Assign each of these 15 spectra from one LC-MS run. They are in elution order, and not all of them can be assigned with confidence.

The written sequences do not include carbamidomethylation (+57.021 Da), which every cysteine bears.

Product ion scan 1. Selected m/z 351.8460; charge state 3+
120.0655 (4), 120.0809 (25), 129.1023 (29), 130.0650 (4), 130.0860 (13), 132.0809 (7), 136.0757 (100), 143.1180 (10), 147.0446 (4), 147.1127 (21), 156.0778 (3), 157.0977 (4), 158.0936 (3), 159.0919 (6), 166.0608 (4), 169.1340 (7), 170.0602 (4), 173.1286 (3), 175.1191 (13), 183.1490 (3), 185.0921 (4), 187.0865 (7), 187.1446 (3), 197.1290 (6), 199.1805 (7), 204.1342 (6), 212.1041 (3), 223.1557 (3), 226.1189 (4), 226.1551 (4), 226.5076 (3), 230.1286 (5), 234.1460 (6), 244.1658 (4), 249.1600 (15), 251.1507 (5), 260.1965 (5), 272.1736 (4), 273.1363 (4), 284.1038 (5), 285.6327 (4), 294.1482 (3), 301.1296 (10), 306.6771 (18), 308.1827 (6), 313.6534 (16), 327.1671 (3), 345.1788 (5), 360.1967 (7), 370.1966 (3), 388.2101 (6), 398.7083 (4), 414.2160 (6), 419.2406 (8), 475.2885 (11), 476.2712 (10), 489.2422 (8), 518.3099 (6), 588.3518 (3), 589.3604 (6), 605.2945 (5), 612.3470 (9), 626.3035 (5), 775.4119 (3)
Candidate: AWGLHEQGR
Estimated confidence: good, 90%
Fragment matches:
mz,ion
158.0936,y1-NH3
159.0919,imm(W)
175.1191,y1
230.1286,a2
313.6534,y5++
360.1967,y3
370.1966,y6++
398.7083,y7++
489.2422,y4
626.3035,y5

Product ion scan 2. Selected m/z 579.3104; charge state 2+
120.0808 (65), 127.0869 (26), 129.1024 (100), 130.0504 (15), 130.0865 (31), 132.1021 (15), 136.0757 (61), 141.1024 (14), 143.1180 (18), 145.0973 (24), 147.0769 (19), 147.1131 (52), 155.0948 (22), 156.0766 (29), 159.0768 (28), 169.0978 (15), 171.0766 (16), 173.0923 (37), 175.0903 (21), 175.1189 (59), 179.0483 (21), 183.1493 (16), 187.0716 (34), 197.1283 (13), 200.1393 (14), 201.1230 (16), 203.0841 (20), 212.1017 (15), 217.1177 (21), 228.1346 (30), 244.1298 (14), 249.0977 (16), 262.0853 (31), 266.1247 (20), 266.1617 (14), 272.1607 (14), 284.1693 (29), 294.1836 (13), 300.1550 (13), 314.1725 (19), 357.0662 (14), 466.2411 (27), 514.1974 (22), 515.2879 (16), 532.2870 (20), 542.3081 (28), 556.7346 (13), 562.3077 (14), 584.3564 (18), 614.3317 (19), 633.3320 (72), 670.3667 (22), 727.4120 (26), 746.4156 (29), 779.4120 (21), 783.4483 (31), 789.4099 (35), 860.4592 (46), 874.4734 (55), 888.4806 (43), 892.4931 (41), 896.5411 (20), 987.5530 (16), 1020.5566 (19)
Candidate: TCILQGPAAAR
Estimated confidence: good, 90%
Fragment matches:
mz,ion
175.1189,y1
262.0853,b2
542.3081,y6
670.3667,y7
783.4483,y8
896.5411,y9
Probable co-eluting peptide: DALNITAQSAR (2+, m/z 580.31): b2 187.0716, b3 300.1550, y5 532.2870, y6 633.3320, y7 746.4156, y8 860.4592

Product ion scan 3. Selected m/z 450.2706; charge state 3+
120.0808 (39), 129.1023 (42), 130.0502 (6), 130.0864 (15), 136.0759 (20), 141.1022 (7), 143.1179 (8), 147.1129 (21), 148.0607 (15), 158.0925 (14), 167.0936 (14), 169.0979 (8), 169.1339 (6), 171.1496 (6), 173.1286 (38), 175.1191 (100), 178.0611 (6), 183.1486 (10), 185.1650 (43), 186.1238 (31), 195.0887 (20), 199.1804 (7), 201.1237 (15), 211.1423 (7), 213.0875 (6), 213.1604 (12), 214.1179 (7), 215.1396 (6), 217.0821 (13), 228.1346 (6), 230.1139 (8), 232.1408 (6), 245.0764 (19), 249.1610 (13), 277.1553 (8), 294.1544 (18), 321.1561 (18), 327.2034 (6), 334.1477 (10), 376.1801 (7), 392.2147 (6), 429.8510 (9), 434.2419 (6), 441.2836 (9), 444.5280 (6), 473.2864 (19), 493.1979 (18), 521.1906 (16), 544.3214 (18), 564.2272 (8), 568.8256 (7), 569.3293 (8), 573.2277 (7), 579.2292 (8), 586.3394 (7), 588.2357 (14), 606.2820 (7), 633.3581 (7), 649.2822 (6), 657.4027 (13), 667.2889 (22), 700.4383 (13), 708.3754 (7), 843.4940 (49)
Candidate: IVVGHPLLQTGSK
Estimated confidence: good, 90%
Fragment matches:
mz,ion
129.1023,y1-H2O
130.0864,y1-NH3
147.1129,y1
185.1650,a2
213.1604,b2
392.2147,y4
568.8256,y11++
569.3293,y11++ isotope
633.3581,y6
843.4940,y8

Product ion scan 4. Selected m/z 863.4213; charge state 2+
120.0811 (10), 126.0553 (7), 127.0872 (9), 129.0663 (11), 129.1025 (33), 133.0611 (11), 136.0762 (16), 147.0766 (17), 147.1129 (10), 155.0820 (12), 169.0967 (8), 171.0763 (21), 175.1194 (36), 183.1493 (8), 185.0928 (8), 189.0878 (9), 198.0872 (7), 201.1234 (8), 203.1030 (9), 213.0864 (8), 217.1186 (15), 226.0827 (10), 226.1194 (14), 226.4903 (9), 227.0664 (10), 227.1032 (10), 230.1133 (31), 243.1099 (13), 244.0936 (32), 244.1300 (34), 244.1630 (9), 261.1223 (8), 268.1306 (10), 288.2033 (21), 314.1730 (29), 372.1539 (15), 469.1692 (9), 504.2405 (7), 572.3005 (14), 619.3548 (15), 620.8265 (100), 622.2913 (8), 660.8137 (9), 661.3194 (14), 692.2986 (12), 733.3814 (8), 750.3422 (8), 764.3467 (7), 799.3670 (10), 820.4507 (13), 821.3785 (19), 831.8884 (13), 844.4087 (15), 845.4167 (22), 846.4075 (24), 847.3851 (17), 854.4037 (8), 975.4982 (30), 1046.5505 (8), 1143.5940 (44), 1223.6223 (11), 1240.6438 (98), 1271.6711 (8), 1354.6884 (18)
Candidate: DQQNPPAGANNPSFLR
Estimated confidence: firm, 99%
Fragment matches:
mz,ion
120.0811,imm(F)
129.0663,int. AG
169.0967,int. PA
175.1194,y1
185.0928,int. PS
226.0827,b2-H2O
226.1194,int. PAG
227.0664,b2-NH3
243.1099,int. QN
244.0936,b2
288.2033,y2
372.1539,b3
469.1692,b4-NH3
572.3005,y11++
619.3548,y5
620.8265,y12++
975.4982,y9
1143.5940,y11
1223.6223,y12-NH3
1240.6438,y12
1354.6884,y13

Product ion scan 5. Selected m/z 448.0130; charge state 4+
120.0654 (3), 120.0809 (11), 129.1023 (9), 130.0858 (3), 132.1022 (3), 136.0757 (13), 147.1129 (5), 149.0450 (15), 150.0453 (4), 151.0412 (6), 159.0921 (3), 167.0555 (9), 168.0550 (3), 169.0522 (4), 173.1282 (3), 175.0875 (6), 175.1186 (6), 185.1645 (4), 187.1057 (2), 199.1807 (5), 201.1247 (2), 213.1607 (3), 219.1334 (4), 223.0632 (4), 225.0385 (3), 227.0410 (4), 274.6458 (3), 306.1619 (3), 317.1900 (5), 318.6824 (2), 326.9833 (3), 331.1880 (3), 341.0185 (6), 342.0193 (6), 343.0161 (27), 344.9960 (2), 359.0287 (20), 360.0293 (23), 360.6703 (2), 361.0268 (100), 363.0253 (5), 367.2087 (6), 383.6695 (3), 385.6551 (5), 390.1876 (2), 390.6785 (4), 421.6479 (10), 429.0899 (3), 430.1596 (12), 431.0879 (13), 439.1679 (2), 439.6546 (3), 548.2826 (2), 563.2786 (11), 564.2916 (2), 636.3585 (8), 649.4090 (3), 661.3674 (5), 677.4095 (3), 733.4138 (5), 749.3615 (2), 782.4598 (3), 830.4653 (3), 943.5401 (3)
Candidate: ILVRPLYSNPPVHGAR
Estimated confidence: tentative, 60%
Fragment matches:
mz,ion
136.0757,imm(Y)
175.1186,y1
199.1807,a2
318.6824,y6++
367.2087,y7++
636.3585,y6
733.4138,y7

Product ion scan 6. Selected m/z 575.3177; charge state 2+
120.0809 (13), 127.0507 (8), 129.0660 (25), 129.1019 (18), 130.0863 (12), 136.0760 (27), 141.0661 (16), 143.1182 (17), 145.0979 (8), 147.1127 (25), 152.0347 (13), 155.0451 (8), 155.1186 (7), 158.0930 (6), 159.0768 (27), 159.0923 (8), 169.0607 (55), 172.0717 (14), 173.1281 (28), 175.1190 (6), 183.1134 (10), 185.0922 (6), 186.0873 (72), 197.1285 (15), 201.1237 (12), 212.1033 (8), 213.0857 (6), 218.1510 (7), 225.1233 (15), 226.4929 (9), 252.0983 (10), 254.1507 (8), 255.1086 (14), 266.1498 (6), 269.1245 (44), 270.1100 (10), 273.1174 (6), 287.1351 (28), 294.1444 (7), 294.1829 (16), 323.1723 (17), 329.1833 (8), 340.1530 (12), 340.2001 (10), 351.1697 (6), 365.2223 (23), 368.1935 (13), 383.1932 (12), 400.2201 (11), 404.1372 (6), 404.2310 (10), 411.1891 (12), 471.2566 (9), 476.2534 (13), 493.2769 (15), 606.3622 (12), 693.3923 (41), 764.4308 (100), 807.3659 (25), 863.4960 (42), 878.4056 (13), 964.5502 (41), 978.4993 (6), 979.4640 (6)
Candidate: GQTVASLQAFK
Estimated confidence: firm, 99%
Fragment matches:
mz,ion
120.0809,imm(F)
129.1019,y1-H2O
130.0863,y1-NH3
141.0661,int. AS-H2O
147.1127,y1
158.0930,a2
159.0768,int. AS
169.0607,b2-NH3
173.1281,int. TV-CO
183.1134,int. TV-H2O
186.0873,b2
201.1237,int. TV
269.1245,b3-H2O
270.1100,b3-NH3
287.1351,b3
294.1829,y2
329.1833,int. QTV
365.2223,y3
368.1935,b4-H2O
400.2201,int. QTVA
476.2534,y4-NH3
493.2769,y4
606.3622,y5
693.3923,y6
764.4308,y7
863.4960,y8
964.5502,y9

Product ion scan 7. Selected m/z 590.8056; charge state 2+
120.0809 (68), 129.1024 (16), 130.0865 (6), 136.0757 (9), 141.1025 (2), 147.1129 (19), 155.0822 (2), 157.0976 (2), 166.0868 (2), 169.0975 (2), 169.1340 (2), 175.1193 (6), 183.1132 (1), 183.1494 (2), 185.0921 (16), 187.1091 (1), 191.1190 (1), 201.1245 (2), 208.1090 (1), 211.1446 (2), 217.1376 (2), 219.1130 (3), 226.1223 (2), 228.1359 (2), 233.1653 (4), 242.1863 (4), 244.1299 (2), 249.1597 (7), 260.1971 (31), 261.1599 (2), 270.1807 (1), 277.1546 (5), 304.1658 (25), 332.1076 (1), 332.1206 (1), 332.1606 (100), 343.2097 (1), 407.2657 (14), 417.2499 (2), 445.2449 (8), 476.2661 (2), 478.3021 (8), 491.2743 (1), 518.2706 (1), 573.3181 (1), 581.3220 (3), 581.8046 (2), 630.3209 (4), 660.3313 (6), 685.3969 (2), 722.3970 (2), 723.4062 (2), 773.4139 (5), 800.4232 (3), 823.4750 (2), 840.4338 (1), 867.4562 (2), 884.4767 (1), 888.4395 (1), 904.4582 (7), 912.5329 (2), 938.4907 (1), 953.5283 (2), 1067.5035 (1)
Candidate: LYMLSTEPAR
Estimated confidence: good, 90%
Fragment matches:
mz,ion
136.0757,imm(Y)
175.1193,y1
249.1597,a2
277.1546,b2
343.2097,y3
581.8046,p-H2O++
660.3313,y6
773.4139,y7
904.4582,y8

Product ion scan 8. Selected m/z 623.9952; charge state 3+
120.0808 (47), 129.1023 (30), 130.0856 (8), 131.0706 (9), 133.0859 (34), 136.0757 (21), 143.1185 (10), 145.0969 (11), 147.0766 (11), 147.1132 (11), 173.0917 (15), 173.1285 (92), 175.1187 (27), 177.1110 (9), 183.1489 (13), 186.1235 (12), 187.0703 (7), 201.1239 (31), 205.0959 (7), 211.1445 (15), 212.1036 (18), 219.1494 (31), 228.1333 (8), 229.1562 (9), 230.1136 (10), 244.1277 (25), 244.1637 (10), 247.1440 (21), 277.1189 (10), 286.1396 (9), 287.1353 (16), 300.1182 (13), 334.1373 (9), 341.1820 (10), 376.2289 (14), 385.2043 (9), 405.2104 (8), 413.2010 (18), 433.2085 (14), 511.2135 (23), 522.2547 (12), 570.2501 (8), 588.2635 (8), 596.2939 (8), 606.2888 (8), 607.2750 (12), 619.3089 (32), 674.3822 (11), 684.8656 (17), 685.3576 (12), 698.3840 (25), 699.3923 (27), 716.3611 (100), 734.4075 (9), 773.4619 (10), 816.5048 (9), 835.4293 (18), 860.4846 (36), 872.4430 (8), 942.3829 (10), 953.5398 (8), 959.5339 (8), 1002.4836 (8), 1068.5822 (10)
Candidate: SLSDVTAQDHTVTVLQR
Estimated confidence: good, 90%
Fragment matches:
mz,ion
173.1285,a2
175.1187,y1
201.1239,b2
684.8656,y12++
734.4075,y13++
816.5048,y7
835.4293,y15++
1068.5822,y9
Probable co-eluting peptide: VFEGVPPPYDK (2+, m/z 624.32): y1 147.1132, b2 247.1440, b4 433.2085, y4 522.2547, y5 619.3089, y6 716.3611

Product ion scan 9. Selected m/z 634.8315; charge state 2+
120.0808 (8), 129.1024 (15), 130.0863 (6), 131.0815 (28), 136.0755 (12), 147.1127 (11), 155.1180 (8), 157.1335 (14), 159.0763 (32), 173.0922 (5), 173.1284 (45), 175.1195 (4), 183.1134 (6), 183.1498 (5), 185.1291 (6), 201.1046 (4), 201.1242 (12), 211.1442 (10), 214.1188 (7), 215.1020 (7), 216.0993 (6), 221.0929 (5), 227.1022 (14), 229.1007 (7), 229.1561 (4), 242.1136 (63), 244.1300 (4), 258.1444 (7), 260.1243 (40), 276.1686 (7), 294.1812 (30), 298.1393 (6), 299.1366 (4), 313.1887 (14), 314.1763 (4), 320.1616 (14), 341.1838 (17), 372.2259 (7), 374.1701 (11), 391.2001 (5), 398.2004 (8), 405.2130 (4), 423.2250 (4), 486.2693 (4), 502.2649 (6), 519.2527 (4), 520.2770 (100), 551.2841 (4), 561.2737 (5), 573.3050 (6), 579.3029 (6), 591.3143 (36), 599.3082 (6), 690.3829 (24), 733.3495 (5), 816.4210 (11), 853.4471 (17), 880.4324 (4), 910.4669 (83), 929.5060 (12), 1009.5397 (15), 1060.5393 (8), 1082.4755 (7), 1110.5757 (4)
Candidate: SATVGYVAPEFK
Estimated confidence: firm, 99%
Fragment matches:
mz,ion
120.0808,imm(F)
129.1024,y1-H2O
130.0863,y1-NH3
131.0815,a2
136.0755,imm(Y)
147.1127,y1
159.0763,b2
173.0922,int. AT
173.1284,int. TV-CO
183.1134,int. TV-H2O
201.1242,int. TV
221.0929,int. GY
227.1022,int. PE
242.1136,b3-H2O
258.1444,int. TVG
260.1243,b3
276.1686,y2-H2O
294.1812,y2
298.1393,int. APE
320.1616,int. VGY
341.1838,b4-H2O
374.1701,int. PEF
391.2001,int. GYVA
398.2004,b5-H2O
405.2130,y3-H2O
423.2250,y3
502.2649,y4-H2O
520.2770,y4
573.3050,y5-H2O
591.3143,y5
690.3829,y6
853.4471,y7
910.4669,y8
1009.5397,y9
1110.5757,y10

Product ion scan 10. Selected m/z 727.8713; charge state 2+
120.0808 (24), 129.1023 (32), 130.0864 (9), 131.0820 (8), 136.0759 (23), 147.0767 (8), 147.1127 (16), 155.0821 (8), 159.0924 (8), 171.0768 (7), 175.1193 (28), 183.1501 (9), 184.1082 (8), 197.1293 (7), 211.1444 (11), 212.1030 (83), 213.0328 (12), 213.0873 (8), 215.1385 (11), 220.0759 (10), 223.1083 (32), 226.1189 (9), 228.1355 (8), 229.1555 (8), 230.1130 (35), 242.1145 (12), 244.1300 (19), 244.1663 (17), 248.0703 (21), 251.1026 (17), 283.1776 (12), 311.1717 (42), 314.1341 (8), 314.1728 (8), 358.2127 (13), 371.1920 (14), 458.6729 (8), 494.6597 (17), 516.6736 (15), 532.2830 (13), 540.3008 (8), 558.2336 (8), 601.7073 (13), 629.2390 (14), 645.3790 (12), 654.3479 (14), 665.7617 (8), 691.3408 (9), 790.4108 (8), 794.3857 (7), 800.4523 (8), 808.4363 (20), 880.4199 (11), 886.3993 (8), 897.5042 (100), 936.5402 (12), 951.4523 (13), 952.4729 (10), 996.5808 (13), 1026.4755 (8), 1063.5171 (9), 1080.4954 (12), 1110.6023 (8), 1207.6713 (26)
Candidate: SCPNVPSELLNPK
Estimated confidence: firm, 99%
Fragment matches:
mz,ion
129.1023,y1-H2O
130.0864,y1-NH3
147.1127,y1
220.0759,a2
244.1663,y2
248.0703,b2
311.1717,int. PNV
314.1341,int. PSE
358.2127,y3
540.3008,int. PSELL
558.2336,b5
654.3479,int. PSELLN
800.4523,y7
897.5042,y8
996.5808,y9
1080.4954,b10-NH3
1207.6713,y11

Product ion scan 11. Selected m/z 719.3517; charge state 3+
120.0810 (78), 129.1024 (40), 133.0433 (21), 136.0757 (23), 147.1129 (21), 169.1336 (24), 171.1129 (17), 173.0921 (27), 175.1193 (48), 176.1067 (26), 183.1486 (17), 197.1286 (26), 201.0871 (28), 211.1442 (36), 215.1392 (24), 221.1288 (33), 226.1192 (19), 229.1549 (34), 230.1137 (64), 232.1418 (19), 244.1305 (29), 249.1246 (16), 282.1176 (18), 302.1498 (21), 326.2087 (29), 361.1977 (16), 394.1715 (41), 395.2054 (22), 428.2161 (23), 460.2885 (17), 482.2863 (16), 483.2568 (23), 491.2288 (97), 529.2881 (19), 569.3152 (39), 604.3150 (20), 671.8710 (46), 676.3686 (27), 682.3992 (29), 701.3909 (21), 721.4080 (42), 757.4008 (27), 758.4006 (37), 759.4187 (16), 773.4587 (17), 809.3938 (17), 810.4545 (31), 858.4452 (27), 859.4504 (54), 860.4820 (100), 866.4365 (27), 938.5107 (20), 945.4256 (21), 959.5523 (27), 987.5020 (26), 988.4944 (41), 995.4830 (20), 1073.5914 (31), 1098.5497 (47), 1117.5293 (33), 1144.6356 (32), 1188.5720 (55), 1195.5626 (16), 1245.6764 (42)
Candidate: ANDKNESSVICQQLSHLGR
Estimated confidence: good, 90%
Fragment matches:
mz,ion
133.0433,imm(C(cam))
175.1193,y1
232.1418,y2
482.2863,y4
569.3152,y5
682.3992,y6
810.4545,y7
938.5107,y8
945.4256,b9
1098.5497,y9

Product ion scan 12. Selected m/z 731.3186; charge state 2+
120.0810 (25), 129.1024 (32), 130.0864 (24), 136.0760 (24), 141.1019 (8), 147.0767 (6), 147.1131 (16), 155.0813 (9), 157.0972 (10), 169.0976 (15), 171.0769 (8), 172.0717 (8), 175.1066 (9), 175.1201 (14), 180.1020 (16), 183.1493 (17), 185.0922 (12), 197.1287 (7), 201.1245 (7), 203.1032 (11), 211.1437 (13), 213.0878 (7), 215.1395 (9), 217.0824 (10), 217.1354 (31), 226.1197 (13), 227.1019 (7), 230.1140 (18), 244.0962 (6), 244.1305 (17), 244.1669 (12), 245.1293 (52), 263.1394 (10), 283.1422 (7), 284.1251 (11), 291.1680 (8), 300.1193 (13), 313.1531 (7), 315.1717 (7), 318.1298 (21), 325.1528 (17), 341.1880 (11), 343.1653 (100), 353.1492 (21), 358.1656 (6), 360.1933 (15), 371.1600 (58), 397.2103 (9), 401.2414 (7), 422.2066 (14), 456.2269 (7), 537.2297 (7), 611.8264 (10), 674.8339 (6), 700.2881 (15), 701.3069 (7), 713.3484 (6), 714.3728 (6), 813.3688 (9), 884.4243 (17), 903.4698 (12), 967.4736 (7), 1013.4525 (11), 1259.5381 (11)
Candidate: TTDMEAIYDMGSK
Estimated confidence: firm, 99%
Fragment matches:
mz,ion
129.1024,y1-H2O
130.0864,y1-NH3
136.0760,imm(Y)
147.1131,y1
175.1066,a2
185.0922,b2-H2O
203.1032,b2
291.1680,y3
300.1193,b3-H2O
318.1298,b3
422.2066,y4
537.2297,y5
700.2881,y6
813.3688,y7
884.4243,y8
1013.4525,y9
1259.5381,y11

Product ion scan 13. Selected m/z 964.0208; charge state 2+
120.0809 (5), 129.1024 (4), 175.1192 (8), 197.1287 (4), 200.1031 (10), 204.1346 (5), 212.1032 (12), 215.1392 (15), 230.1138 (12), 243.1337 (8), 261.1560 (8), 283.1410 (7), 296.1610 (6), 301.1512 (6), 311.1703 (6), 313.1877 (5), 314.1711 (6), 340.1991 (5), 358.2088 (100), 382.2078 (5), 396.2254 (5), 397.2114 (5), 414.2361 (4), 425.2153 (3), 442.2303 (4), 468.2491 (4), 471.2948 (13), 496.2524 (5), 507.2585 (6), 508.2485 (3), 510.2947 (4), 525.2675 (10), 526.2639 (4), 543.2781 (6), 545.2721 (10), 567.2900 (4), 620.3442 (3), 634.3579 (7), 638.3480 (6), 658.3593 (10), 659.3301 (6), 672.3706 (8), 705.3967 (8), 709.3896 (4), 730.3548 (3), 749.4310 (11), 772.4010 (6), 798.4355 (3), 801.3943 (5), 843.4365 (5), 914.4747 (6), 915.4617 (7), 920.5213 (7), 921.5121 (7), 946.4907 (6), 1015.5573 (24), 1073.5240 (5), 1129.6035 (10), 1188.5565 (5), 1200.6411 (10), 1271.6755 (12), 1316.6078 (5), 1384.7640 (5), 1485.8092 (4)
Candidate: EIAQTLAANPNVAYIPGGK
Estimated confidence: firm, 99%
Fragment matches:
mz,ion
129.1024,y1-H2O
200.1031,int. AQ
204.1346,y2
212.1032,int. NP
215.1392,a2
230.1138,int. QT
243.1337,b2
261.1560,y3
283.1410,int. ANP
296.1610,b3-H2O
301.1512,int. AQT
311.1703,int. PNV
313.1877,int. IAQ
314.1711,b3
340.1991,y4-H2O
358.2088,y4
382.2078,int. PNVA
414.2361,a4
425.2153,int. NPNV
442.2303,b4
471.2948,y5
525.2675,b5-H2O
543.2781,b5
545.2721,int. PNVAY
634.3579,y6
638.3480,b6-H2O
658.3593,int. PNVAYI
705.3967,y7
709.3896,b7-H2O
798.4355,b8
1015.5573,y10
1129.6035,y11
1200.6411,y12
1271.6755,y13
1384.7640,y14
1485.8092,y15

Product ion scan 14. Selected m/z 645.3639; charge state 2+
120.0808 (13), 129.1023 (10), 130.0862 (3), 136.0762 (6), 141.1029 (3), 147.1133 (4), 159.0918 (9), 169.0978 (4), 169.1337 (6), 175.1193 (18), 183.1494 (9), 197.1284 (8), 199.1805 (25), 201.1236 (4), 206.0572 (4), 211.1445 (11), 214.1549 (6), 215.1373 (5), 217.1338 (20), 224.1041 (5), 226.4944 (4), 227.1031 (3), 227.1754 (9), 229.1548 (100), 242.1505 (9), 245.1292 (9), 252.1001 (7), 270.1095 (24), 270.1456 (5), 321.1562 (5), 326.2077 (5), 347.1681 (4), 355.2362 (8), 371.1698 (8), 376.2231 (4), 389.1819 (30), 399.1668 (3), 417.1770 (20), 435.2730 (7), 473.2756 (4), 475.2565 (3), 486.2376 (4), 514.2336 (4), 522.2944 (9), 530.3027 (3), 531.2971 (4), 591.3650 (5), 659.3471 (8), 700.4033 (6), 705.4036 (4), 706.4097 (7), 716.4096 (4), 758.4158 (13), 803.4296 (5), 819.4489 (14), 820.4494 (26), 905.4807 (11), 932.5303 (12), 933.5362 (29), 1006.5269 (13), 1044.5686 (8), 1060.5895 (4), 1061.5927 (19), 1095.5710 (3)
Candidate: LGITFVEQNIR
Estimated confidence: good, 90%
Fragment matches:
mz,ion
120.0808,imm(F)
175.1193,y1
530.3027,y4
659.3471,y5
758.4158,y6
905.4807,y7
1006.5269,y8
Probable co-eluting peptide: LLQINNGVFIR (2+, m/z 643.88): b2 227.1754, b3 355.2362, y3 435.2730, y6 705.4036, y7 819.4489, y8 932.5303, y9 1060.5895

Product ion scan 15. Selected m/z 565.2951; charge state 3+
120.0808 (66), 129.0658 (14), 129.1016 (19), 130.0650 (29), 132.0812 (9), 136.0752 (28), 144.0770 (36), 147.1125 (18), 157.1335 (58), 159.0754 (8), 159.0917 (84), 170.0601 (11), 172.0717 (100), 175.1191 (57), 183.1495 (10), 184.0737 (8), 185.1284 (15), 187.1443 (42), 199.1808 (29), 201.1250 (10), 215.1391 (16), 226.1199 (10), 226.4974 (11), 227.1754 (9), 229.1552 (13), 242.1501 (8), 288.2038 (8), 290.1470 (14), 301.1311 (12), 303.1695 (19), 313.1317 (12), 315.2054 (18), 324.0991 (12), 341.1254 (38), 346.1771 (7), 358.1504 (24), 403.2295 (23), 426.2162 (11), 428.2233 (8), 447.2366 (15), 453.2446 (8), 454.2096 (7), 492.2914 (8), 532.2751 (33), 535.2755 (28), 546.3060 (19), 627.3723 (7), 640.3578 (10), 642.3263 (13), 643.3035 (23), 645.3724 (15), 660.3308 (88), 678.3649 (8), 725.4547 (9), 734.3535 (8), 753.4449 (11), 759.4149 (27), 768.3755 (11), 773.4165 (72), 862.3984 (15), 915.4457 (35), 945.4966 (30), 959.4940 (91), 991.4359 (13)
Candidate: ILYSLLEHNYWSR
Estimated confidence: good, 90%
Fragment matches:
mz,ion
136.0752,imm(Y)
159.0917,imm(W)
175.1191,y1
199.1808,a2
227.1754,b2
734.3535,y11++
862.3984,y6
991.4359,y7

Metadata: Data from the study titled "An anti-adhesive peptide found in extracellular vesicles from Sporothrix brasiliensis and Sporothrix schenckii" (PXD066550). Source species: Sporothrix sp. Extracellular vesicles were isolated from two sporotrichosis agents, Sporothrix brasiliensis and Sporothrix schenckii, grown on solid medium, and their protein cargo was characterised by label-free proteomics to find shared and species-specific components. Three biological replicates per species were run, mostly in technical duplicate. EVs lyophilized, bead-lysed in 8 M urea, reduced (DTT), alkylated (iodoacetamide), trypsin-digested, stage-tip desalted; nanoLC C18 90-min gradient on Orbitrap Exploris 480, DDA with HCD. The proteins were cleaved with trypsin. The measurements used Orbitrap Exploris 480 as the mass spectrometer and HCD for fragmentation.